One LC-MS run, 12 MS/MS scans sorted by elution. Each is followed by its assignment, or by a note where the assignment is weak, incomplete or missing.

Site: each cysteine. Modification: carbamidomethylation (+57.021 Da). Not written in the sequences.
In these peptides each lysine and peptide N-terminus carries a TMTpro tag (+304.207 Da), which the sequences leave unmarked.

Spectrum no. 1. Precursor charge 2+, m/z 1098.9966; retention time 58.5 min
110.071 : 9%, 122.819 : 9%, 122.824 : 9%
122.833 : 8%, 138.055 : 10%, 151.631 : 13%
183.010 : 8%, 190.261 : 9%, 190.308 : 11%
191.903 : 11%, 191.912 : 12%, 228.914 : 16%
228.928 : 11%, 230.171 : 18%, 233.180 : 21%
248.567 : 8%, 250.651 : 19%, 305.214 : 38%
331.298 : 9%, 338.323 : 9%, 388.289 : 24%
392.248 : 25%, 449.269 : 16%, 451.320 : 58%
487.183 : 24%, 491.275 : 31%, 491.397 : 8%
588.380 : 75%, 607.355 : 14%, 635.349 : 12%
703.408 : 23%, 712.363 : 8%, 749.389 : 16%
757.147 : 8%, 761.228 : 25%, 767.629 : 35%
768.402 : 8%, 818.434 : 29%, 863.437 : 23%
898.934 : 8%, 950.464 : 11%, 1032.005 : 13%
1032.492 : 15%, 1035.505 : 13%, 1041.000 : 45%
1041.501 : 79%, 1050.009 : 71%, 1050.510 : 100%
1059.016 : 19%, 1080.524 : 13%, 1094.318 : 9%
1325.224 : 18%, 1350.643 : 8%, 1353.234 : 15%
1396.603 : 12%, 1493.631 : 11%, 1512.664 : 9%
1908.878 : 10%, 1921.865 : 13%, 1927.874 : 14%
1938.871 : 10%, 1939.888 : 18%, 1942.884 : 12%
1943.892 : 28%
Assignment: SGWNNSS[+79.9663]FDDDHK - 95%
Matched intensity: 43%; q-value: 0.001; Protein: Plakophilin-4 (Pkp4, Q68FH0)
Labelled peaks: 110.071 = imm(H) | 305.214 = tag ion | 392.248 = b1 | 449.269 = b2 | 451.320 = y1 | 588.380 = y2 | 607.355 = a3 | 635.349 = b3 | 703.408 = y3 | 749.389 = b4 | 818.434 = y4 | 863.437 = b5 | 950.464 = b6 | 1050.009 = precursor-98(2+) | 1050.510 = precursor-98(2+) isotope | 1080.524 = y6 | 1350.643 = y9-98 | 1396.603 = b10-98

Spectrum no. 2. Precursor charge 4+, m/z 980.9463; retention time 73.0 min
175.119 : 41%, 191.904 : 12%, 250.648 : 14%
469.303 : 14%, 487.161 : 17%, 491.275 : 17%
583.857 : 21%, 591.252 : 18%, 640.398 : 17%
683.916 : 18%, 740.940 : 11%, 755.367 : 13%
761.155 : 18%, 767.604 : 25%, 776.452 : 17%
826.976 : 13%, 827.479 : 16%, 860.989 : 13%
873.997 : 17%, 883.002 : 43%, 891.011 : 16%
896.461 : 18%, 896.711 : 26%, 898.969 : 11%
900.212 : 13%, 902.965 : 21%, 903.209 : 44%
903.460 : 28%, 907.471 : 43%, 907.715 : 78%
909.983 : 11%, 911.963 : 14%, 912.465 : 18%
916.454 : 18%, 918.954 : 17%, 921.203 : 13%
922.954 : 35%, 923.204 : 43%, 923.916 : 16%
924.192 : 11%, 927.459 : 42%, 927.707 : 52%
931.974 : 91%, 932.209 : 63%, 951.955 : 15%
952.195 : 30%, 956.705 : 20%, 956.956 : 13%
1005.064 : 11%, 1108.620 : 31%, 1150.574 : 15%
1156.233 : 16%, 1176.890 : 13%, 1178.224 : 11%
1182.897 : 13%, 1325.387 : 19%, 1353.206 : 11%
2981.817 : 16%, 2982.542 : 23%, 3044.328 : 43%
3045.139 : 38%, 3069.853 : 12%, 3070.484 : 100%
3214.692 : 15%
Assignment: KAEGATLSNATGAVESTSQAGDRGS[+79.9663]VS[+79.9663]S[+79.9663]YDR - 10%; else KAEGATLSNATGAVESTSQAGDRGSVS[+79.9663]S[+79.9663]Y[+79.9663]DR - 10%; else KAEGATLSNATGAVESTS[+79.9663]QAGDRGSVS[+79.9663]S[+79.9663]YDR - 5%; else KAEGATLSNATGAVES[+79.9663]TSQAGDRGSVS[+79.9663]S[+79.9663]YDR - 5%
Labelled peaks under the best match: 175.119 = y1 | 469.303 = b3(2+) | 583.857 = b6(2+) | 640.398 = b7(2+) | 683.916 = b8(2+) | 740.940 = b9(2+) | 776.452 = b10(2+) | 826.976 = b11(2+) | 827.479 = b11(2+) isotope | 891.011 = b13(2+) | 1005.064 = b15(2+)

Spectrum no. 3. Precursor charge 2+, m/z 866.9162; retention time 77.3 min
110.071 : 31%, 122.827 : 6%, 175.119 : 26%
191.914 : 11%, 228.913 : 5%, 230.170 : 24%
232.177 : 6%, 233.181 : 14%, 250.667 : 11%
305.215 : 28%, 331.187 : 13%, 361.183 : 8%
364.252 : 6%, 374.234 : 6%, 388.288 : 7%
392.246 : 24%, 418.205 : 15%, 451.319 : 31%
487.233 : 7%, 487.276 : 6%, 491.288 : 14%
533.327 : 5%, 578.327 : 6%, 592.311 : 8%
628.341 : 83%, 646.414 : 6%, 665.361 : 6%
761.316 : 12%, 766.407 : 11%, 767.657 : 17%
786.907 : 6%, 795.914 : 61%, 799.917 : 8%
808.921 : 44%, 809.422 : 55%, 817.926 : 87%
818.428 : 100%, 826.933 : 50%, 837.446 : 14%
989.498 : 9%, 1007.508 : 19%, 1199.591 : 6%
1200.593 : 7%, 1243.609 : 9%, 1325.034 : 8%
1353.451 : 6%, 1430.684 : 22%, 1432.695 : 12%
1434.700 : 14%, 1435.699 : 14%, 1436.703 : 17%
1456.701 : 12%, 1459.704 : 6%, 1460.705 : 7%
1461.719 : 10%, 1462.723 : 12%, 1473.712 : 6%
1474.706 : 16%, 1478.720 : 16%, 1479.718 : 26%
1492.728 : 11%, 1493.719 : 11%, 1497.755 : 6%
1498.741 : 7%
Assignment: SWSTATS[+79.9663]PLGGER - 90%; else SWSTAT[+79.9663]SPLGGER - 10%
Matched intensity: 38%; Protein: LIM and calponin homology domains-containing protein 1 (Limch1, Q3UH68)
Labelled peaks under the best match: 175.119 = y1 | 305.215 = tag ion | 361.183 = y3 | 364.252 = a1 | 392.246 = b1 | 418.205 = y4 | 578.327 = b2 | 628.341 = y6 | 665.361 = b3 | 766.407 = b4 | 817.926 = precursor-98(2+) | 818.428 = precursor-98(2+) isotope | 837.446 = b5 | 1007.508 = b7-98 | 1243.609 = y12-98

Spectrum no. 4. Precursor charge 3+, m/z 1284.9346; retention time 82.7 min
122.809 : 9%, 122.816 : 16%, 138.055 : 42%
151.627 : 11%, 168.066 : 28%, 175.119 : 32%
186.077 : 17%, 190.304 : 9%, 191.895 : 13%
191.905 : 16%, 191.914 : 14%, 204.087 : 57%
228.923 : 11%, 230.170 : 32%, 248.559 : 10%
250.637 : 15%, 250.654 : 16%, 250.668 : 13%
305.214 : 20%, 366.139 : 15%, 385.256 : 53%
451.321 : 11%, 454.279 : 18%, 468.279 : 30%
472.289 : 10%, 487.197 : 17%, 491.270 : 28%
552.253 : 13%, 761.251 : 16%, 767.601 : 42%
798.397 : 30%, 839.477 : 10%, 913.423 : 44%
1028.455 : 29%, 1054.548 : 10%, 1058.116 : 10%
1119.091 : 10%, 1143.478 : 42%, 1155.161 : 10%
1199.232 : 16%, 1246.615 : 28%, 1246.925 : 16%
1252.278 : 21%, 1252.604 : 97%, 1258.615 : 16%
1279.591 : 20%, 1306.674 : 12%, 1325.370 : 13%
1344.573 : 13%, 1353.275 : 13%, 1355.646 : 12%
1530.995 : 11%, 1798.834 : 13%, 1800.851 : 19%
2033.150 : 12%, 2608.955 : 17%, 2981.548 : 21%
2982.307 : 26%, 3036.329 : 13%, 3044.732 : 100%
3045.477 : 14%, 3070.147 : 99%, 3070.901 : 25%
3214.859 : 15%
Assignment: YSQDDN[+0.9840]DGGS[+79.9663]SSSGASSVAGSQGTVFKDSPLR - 65%; else YSQDDNDGGSSSSGASSVAGSQGTVFKDS[+79.9663]PLR at M+1 - 20%
Labelled peaks under the best match: 175.119 = y1 | 305.214 = tag ion | 385.256 = y3 | 454.279 = y4-18 | 468.279 = b1 | 472.289 = y4 | 798.397 = b4 | 913.423 = b5 | 1028.455 = b6 | 1119.091 = y20-18(2+) | 1143.478 = b7 | 1252.278 = precursor-98(3+) | 1306.674 = y25-98(2+) | 1355.646 = y25(2+)

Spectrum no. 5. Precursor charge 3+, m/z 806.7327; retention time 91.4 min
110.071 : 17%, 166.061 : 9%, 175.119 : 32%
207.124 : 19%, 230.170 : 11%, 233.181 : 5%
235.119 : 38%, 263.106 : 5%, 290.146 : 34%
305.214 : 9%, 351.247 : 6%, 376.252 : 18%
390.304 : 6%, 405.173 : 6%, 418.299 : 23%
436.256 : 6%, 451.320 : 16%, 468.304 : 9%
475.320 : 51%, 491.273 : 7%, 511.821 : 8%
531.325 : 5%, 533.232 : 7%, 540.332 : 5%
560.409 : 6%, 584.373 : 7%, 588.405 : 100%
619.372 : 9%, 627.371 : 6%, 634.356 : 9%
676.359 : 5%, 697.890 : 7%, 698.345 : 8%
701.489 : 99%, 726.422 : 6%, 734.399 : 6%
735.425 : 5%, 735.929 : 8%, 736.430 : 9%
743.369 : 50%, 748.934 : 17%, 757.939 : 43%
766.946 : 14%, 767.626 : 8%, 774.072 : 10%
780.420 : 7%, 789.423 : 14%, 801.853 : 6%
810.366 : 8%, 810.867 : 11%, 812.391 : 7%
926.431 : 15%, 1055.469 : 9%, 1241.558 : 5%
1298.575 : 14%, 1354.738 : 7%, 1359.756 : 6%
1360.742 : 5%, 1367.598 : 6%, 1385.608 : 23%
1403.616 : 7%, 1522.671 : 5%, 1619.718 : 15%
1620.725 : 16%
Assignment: AVIIPHSGWENS[+79.9663]PLQDDR - 99%
Matched intensity: 69%; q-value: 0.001; Protein: Catenin delta-2 (Ctnnd2, O35927)
Labelled peaks: 110.071 = imm(H) | 175.119 = y1 | 207.124 = int PH-28 | 235.119 = int PH | 290.146 = y2 | 305.214 = tag ion | 376.252 = b1 | 405.173 = y3 | 468.304 = b6(2+) | 475.320 = b2 | 511.821 = b7(2+) | 531.325 = b8-18(2+) | 533.232 = y4 | 540.332 = b8(2+) | 560.409 = a3 | 588.405 = b3 | 697.890 = b10(2+) | 701.489 = b4 | 743.369 = y6 | 774.072 = precursor-98(3+) | 789.423 = b12-98(2+) | 810.366 = y14-98(2+) | 810.867 = y14-98(2+) isotope | 812.391 = y7-98 | 926.431 = y8-98 | 1055.469 = y9-98 | 1241.558 = y10-98 | 1298.575 = y11-98 | 1385.608 = y12-98 | 1522.671 = y13-98 | 1619.718 = y14-98 | 1620.725 = y14-98 isotope

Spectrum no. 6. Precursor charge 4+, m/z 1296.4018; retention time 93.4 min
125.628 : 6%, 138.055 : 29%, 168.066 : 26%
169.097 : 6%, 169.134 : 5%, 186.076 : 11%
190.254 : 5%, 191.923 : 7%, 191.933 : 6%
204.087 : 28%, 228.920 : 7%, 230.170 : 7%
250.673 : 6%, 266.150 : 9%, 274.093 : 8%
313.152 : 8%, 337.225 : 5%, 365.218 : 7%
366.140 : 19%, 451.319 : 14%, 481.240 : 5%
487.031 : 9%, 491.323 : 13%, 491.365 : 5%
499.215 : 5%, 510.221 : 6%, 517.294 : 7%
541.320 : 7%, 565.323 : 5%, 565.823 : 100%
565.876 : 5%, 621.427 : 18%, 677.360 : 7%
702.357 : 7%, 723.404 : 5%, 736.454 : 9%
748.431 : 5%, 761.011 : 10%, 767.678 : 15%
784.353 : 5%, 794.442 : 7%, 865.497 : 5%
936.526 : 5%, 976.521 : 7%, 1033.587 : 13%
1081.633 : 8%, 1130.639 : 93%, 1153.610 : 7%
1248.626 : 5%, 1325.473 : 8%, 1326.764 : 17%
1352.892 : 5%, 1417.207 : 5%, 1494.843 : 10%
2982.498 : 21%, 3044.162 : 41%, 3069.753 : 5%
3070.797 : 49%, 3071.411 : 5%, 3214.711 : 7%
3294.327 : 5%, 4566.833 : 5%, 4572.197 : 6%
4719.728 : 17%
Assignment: KM[+15.9949]S[+79.9663]QPGS[+79.9663]PS[+79.9663]PKTPTPSTPGDTQPNTPAPVPPAEDGIK - 10%; else KM[+15.9949]S[+79.9663]QPGS[+79.9663]PSPKTPT[+79.9663]PSTPGDTQPNTPAPVPPAEDGIK - 5%; else KM[+15.9949]S[+79.9663]QPGS[+79.9663]PSPKT[+79.9663]PTPSTPGDTQPNTPAPVPPAEDGIK - 5%; else KM[+15.9949]S[+79.9663]QPGS[+79.9663]PSPKTPTPST[+79.9663]PGDTQPNTPAPVPPAEDGIK - 5%
Labelled peaks under the best match: 266.150 = int PAP | 313.152 = int PNT | 365.218 = int PAPV | 451.319 = y1 | 481.240 = int PNTPA | 499.215 = int PGDTQ | 510.221 = int PPAED | 517.294 = y7(2+) | 541.320 = b4-98(2+) | 565.823 = y8(2+) | 621.427 = y3 | 736.454 = y4 | 865.497 = y5 | 936.526 = y6 | 1033.587 = y7 | 1081.633 = b4-98 | 1130.639 = y8 | 1326.764 = y10 | 1494.843 = y12

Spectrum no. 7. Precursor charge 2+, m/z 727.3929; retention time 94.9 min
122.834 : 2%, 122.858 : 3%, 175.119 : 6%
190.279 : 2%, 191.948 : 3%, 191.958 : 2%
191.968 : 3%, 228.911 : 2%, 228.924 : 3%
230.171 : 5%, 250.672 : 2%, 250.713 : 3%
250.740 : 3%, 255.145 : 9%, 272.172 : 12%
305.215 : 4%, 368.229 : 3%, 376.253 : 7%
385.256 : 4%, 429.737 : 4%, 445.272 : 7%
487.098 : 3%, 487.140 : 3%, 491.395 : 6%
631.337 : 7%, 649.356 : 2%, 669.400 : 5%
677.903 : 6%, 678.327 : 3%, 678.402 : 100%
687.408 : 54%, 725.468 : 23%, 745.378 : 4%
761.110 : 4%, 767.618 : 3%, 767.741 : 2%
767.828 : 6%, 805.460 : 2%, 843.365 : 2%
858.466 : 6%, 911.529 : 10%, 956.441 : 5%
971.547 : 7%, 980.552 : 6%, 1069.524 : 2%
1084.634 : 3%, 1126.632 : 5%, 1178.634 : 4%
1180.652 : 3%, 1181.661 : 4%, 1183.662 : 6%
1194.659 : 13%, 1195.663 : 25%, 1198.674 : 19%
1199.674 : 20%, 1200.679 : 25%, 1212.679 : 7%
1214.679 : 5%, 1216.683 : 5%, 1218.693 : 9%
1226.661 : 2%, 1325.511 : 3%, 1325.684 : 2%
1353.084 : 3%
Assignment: AS[+79.9663]ADNLILPR - 99%
Matched intensity: 43%; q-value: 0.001; Protein: Cyclin-Y (Ccny, Q8BGU5)
Labelled peaks: 175.119 = y1 | 255.145 = y2-17 | 272.172 = y2 | 305.215 = tag ion | 368.229 = y3-17 | 376.253 = b1 | 385.256 = y3 | 445.272 = b2-98 | 631.337 = b4-98 | 678.402 = precursor-98(2+) | 725.468 = y6 | 745.378 = b5-98 | 843.365 = b5 | 858.466 = b6-98 | 911.529 = y8 | 956.441 = b6 | 971.547 = b7-98 | 980.552 = y9-98 | 1069.524 = b7 | 1084.634 = b8-98

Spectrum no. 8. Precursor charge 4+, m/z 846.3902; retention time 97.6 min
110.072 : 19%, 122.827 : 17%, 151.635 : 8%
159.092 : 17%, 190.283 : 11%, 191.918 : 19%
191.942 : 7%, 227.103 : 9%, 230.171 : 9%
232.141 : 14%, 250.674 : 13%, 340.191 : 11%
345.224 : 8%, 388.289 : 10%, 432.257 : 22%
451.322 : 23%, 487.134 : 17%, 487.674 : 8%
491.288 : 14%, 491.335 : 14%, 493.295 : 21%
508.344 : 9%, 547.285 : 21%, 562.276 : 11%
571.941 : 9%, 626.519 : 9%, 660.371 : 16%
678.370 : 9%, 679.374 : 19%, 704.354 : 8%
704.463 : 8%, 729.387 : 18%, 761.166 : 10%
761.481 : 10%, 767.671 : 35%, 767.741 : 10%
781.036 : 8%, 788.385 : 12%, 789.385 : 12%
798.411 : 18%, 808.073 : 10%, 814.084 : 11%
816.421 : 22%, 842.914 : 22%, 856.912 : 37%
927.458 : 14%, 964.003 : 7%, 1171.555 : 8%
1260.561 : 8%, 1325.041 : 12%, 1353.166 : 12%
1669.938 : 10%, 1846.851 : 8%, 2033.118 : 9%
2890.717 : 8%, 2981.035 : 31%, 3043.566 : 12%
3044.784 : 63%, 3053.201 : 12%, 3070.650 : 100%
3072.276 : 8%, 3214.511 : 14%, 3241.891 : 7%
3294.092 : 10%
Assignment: STWQGTDLMHNHVLADDDQSS[+79.9663]LDSLGR - 95%
Matched intensity: 26%; Protein: Rho guanine nucleotide exchange factor 7 (Arhgef7, Q9ES28)
Labelled peaks: 110.072 = imm(H) | 159.092 = imm(W) | 232.141 = y2 | 345.224 = y3 | 432.257 = y4 | 493.295 = b2 | 547.285 = y5 | 660.371 = y6 | 679.374 = b3 | 704.354 = b16(3+) | 729.387 = y7-98 | 781.036 = b18(3+) | 788.385 = b11(2+) | 816.421 = y8-98 | 856.912 = b12(2+)

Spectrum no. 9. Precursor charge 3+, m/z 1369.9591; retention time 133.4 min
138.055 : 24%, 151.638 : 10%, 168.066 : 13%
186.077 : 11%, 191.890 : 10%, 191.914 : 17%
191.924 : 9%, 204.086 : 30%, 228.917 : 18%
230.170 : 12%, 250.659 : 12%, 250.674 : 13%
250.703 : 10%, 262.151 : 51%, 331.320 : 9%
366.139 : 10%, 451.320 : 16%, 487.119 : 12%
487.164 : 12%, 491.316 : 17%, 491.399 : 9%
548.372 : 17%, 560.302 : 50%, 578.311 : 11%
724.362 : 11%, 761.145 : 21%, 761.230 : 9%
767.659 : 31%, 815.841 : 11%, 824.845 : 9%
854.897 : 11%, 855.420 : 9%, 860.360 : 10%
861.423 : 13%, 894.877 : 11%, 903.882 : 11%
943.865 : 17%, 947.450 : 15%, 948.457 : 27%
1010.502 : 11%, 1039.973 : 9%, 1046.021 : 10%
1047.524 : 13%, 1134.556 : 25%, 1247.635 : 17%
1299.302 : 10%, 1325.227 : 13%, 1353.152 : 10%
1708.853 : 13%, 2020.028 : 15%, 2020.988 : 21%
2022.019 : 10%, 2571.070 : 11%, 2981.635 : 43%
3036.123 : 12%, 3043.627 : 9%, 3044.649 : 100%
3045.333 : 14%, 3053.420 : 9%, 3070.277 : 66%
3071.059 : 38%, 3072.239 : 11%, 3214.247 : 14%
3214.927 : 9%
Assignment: ADSPHVS[+79.9663]GN[+0.9840]EADT[+79.9663]ASLAPVDSSSSLLSVSHALYDSR - 75%
Labelled peaks: 262.151 = y2 | 560.302 = b3-18 | 578.311 = b3 | 724.362 = y6 | 824.845 = b13-98(2+) | 860.360 = b14-98(2+) | 861.423 = y7 | 903.882 = b15-98(2+) | 943.865 = b15-18(2+) | 948.457 = y8 | 1010.502 = y19(2+) | 1046.021 = y20(2+) | 1047.524 = y9 | 1134.556 = y10 | 1247.635 = y11 | 1708.853 = y16

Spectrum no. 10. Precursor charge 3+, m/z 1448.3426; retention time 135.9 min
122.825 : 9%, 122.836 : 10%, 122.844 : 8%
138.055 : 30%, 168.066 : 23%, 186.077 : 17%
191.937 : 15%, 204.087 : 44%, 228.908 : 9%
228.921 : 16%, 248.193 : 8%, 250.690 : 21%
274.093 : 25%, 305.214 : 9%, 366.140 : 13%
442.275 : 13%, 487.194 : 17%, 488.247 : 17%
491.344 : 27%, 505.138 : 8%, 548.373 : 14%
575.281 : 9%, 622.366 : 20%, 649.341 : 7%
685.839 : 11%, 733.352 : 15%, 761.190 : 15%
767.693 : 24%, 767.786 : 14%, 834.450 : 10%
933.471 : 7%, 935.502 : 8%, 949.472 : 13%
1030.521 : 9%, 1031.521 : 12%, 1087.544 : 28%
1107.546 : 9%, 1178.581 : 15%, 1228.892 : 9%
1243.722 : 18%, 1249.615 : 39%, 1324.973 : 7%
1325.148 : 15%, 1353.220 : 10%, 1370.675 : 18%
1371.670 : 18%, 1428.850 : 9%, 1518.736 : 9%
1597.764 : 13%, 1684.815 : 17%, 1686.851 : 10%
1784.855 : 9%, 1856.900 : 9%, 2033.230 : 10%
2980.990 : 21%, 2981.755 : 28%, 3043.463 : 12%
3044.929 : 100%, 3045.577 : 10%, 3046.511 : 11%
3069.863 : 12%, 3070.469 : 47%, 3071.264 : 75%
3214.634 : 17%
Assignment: HSSFADTGAAPSALS[+79.9663]PES[+79.9663]PVLATSPEPWGPSLSASPESR at M+1 - 70%; else HSSFADTGAAPS[+79.9663]ALSPES[+79.9663]PVLATSPEPWGPSLSASPESR at M+1 - 15%
Protein: Chromosome alignment-maintaining phosphoprotein 1 (Champ1, Q8K327)
Labelled peaks under the best match: 305.214 = tag ion | 442.275 = b1 | 488.247 = y4 | 575.281 = y5 | 685.839 = y13(2+) | 733.352 = y7 | 834.450 = b5 | 933.471 = y9 | 949.472 = b6 | 1030.521 = y10 | 1031.521 = y10 isotope | 1087.544 = y11 | 1107.546 = b8 | 1178.581 = b9 | 1249.615 = b10 | 1370.675 = y13 | 1371.670 = y13 isotope | 1597.764 = y32-98(2+) | 1686.851 = b15-98 | 1784.855 = y17

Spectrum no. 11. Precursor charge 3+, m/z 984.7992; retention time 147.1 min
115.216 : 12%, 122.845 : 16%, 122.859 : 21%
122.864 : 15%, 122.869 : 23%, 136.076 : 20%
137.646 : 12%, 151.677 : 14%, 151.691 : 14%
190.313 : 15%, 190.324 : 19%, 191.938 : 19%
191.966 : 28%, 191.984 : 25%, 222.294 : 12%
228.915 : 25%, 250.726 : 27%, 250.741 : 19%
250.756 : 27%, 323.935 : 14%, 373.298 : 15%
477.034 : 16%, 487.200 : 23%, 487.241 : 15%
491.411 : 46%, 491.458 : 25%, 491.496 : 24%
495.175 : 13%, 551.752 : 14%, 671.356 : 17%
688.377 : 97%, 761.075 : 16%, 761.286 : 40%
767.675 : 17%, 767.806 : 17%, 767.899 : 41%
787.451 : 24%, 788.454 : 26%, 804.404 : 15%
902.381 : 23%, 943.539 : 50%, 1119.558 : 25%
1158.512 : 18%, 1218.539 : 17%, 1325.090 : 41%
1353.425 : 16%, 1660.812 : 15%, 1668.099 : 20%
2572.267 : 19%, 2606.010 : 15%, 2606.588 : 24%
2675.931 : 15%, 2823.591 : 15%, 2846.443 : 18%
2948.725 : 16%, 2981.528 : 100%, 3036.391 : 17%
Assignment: IS[+79.9663]DSDISDYEVDDGIGVVPPVGYR at M+1 - 30%; else ISDS[+79.9663]DISDYEVDDGIGVVPPVGYR at M+1 - 25%
Labelled peaks under the best match: 136.076 = imm(Y) | 495.175 = int SDYE | 671.356 = y6-17 | 688.377 = y6 | 787.451 = y7 | 788.454 = y7 isotope | 804.404 = b5-98 | 902.381 = b5 | 943.539 = y9 | 1119.558 = b8-98

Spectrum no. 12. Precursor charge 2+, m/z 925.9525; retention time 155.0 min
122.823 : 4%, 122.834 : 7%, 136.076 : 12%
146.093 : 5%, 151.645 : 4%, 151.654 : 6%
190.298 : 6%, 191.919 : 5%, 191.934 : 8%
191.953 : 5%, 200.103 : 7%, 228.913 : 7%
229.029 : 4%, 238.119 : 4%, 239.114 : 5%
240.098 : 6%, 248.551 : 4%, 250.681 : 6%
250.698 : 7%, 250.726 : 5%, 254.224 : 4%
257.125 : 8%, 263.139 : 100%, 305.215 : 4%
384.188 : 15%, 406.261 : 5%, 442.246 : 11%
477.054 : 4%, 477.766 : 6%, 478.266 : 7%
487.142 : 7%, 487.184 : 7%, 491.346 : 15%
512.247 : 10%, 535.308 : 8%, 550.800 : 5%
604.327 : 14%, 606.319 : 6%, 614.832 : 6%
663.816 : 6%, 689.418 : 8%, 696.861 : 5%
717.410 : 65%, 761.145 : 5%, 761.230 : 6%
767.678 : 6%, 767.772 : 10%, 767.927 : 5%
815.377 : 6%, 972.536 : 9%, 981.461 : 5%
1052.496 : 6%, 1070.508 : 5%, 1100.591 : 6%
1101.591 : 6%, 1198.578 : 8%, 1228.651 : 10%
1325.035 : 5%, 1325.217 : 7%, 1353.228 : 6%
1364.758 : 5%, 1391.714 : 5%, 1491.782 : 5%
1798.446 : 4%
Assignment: TES[+79.9663]LPSAQQYVPF - 99%
Matched intensity: 54%; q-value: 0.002; Protein: Rho guanine nucleotide exchange factor TIAM1 (Tiam1, Q60610)
Labelled peaks: 136.076 = imm(Y) | 200.103 = int AQ | 257.125 = int QQ | 263.139 = y2 | 305.215 = tag ion | 384.188 = int PSAQ | 406.261 = b1 | 512.247 = int PSAQQ | 535.308 = b2 | 604.327 = b3-98 | 717.410 = b4-98 | 815.377 = b4 | 972.536 = b7-98 | 981.461 = b6-18 | 1052.496 = b7-18 | 1070.508 = b7 | 1100.591 = b8-98 | 1101.591 = b8-98 isotope | 1198.578 = b8 | 1228.651 = b9-98 | 1391.714 = b10-98

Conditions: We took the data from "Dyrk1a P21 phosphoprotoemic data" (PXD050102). The analysed material came from Mus musculus. The sample: material: whole brain; time: postnatal day 21; extract: phosphopeptide immunoaffinity enrichment. Protease: trypsin. Mass spectrometer: Orbitrap Fusion. Fragmentation method: HCD.